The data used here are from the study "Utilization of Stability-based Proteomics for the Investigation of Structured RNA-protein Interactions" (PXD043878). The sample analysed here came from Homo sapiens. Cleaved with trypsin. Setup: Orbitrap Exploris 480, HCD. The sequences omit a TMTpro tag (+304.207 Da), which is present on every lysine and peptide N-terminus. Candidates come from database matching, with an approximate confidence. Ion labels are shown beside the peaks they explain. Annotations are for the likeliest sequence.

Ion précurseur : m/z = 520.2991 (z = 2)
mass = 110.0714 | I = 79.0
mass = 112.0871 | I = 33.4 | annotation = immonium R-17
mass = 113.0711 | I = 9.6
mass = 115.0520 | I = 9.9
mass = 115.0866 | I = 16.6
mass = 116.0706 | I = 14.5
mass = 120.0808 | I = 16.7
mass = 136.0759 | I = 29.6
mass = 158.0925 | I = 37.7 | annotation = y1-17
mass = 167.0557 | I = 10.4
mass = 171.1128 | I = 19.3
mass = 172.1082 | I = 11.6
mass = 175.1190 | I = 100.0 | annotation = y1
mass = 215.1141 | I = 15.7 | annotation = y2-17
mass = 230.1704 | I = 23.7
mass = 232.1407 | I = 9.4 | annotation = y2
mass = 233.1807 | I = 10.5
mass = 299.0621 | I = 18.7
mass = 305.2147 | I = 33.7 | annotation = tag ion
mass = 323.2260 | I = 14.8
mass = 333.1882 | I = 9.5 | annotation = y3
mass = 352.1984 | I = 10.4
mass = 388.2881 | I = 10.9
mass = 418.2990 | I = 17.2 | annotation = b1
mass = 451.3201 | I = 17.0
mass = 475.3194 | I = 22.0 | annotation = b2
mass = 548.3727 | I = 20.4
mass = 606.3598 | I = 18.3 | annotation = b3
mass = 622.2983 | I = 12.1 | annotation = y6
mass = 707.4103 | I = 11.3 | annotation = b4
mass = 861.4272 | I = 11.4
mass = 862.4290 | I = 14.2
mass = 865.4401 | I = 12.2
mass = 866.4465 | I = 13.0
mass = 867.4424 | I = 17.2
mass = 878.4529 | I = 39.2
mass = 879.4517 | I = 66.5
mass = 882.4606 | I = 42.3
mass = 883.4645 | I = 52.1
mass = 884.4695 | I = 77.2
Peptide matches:
#1 LGMTTGR	0.99
Mods: only the fixed ones
Molecular formula: C37[13C]7H79N11[15N]2O13S
Protein: Bromodomain-containing protein 7 (BRD7, Q9NPI1)
Protein positions: 371-377
Observed mass: 1038.584 Da